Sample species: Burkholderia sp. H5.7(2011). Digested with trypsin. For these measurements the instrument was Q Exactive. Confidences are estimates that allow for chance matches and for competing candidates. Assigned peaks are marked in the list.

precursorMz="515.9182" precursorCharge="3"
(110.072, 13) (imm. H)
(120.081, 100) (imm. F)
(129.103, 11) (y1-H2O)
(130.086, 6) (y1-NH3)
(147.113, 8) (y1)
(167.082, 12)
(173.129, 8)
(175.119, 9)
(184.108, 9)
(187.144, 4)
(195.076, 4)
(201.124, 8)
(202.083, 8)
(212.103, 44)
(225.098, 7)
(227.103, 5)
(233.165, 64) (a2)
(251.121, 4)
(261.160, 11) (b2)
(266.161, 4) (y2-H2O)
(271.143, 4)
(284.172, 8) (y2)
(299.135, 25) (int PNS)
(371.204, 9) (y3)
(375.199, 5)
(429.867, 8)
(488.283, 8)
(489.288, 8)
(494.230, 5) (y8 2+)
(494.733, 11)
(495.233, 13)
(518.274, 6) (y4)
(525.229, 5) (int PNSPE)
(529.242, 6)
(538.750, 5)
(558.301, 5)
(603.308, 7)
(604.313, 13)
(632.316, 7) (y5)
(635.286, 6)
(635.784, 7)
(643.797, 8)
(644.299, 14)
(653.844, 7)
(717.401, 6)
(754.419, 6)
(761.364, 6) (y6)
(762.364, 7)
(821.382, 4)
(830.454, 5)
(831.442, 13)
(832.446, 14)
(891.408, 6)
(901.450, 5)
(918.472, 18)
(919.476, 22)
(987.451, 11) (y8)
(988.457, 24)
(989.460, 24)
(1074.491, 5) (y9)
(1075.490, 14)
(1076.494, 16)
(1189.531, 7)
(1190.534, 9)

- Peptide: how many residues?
  13 residues long.

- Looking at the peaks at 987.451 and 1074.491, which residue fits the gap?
  Here the gap is 87.040, a match for serine (S) with its residue mass of 87.032.

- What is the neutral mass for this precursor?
  Computed: 1544.733 Da. Method: (m/z − 1.00728) × 3.

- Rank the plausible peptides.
  IFPNSPEENFSHK
Certainty: 99%
Alternative assignments: none found